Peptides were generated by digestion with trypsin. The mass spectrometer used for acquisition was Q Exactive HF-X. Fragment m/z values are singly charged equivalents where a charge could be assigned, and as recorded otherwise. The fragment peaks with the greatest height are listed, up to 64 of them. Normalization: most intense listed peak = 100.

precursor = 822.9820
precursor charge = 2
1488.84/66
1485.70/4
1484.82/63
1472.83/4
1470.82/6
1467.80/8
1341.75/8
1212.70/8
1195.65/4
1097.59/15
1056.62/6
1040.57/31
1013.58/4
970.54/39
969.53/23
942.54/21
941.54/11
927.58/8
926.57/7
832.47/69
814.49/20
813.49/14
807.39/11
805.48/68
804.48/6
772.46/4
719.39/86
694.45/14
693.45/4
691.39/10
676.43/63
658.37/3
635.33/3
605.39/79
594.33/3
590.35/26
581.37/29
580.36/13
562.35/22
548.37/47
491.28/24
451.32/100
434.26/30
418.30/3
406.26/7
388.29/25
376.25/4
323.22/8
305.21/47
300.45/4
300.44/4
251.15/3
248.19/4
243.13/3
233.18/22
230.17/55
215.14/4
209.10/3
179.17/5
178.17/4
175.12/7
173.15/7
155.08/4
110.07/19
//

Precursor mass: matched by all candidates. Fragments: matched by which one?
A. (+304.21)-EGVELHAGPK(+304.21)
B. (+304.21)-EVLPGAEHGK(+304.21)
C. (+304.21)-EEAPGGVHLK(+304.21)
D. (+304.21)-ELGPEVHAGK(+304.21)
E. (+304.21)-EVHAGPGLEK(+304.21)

A
b and y ions matched: 14 for A, 2 for B, 2 for C, 2 for D and 4 for E.

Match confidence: 99%
Annotated peaks: 451.32 = y1 +K(+304.21), 548.37 = y2 +P, 605.39 = y3 +G, 676.43 = y4 +A, 813.49 = y5 +H, 926.57 = y6 +L, 434.26 = b1 +(+304.21)-E, 491.28 = b2 +G, 590.35 = b3 +V, 719.39 = b4 +E, 832.47 = b5 +L, 969.53 = b6 +H, 1040.57 = b7 +A, 1097.59 = b8 +G, 406.26 = a1, 562.35 = a3, 691.39 = a4, 804.48 = a5, 941.54 = a6, 155.08 = internal GP, 209.10 = internal HA, 215.14 = internal EL-28, 243.13 = internal EL, 251.15 = internal LH, 110.07 = imm. H, 305.21 = cleaved tag